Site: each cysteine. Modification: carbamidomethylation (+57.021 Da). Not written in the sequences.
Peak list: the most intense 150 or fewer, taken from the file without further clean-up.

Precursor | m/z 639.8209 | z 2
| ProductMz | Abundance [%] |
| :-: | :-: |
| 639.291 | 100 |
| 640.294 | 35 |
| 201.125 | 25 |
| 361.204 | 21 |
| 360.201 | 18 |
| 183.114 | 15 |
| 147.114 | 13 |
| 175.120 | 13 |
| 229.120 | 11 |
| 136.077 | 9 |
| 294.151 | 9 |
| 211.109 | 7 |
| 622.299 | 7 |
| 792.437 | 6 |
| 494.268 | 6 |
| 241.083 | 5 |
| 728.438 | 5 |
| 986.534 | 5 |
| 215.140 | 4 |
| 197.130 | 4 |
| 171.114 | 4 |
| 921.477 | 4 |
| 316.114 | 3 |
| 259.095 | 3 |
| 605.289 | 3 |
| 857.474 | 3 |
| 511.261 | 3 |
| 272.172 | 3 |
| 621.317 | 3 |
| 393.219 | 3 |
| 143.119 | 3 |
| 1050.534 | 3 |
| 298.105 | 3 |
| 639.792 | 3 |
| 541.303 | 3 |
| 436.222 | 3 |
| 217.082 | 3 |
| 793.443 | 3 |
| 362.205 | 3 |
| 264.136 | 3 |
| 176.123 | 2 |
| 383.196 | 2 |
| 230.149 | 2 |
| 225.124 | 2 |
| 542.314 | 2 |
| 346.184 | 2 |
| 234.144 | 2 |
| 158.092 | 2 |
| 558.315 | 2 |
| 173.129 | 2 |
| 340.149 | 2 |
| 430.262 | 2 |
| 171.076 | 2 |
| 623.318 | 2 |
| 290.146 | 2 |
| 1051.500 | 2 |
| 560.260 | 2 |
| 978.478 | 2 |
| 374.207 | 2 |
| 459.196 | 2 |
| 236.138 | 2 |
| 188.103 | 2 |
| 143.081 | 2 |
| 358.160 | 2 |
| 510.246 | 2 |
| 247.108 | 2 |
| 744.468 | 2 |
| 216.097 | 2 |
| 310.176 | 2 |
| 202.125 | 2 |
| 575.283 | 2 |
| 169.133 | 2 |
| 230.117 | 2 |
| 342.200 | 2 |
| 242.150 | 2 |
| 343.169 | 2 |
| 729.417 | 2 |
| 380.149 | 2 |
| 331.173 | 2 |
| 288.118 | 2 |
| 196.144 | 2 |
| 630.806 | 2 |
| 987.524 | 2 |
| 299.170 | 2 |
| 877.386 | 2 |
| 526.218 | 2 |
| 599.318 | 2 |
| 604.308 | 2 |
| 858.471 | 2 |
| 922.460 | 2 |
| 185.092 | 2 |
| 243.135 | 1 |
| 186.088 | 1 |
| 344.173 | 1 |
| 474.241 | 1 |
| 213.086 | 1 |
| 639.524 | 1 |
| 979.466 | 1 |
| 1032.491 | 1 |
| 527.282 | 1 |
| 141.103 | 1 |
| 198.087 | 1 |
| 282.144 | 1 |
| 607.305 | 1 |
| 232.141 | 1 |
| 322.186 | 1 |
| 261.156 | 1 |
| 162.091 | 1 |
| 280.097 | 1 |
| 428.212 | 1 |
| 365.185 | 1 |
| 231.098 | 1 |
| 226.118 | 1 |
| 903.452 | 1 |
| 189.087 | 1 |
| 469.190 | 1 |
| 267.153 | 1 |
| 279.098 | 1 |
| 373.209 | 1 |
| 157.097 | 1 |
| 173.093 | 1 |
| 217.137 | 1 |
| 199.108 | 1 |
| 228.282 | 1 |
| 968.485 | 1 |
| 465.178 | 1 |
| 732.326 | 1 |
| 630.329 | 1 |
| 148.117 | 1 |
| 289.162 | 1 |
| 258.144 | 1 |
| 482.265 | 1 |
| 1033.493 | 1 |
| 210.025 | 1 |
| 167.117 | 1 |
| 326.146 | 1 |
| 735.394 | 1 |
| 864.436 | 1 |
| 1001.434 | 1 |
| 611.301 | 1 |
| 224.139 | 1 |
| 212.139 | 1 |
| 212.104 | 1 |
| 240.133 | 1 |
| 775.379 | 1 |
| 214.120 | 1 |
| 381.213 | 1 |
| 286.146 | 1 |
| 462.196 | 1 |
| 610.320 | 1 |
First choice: EVEEGIQTVM[+15.9949]K - 0.99
Modifications: oxidation on M10
Chemical formula: C53H91N13O21S
Error: +7.8 ppm
Matched intensity: 20%
Bonds covered: 7 of 10
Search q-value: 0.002
Measured neutral mass: 1277.627 Da
Stretches of unproven order: E1-V2, G5-Q7
What each peak is:
  147.11 y1+
  148.12 y1+ isotope
  201.13 a2+
  211.11 b2-H2O+
  229.12 b2+
  230.15 y2-CH4SO+
  294.15 y2+
  298.11 internal-EEG-H2O
  316.11 internal-EEG
  340.15 b3-H2O+
  358.16 b3+
  393.22 y3+
  494.27 y4+
  526.22 b5-H2O+
  728.44 y7-CH4SO+
  792.44 y7+
  793.44 y7+ isotope
  857.47 y8-CH4SO+
  858.47 y8-CH4SO+ isotope
  921.48 y8+

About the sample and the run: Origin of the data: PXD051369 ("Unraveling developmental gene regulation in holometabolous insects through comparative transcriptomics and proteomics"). Species sampled: Bombyx mori. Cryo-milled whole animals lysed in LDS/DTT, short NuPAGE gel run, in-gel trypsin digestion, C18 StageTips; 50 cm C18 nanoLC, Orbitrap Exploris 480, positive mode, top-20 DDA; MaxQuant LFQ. Recorded for this sample: material: whole animal; time: egg, freshly laid (white); stage: egg. The protein sample was treated with trypsin for digestion. Acquisition details: instrument Orbitrap Exploris 480, fragmentation HCD.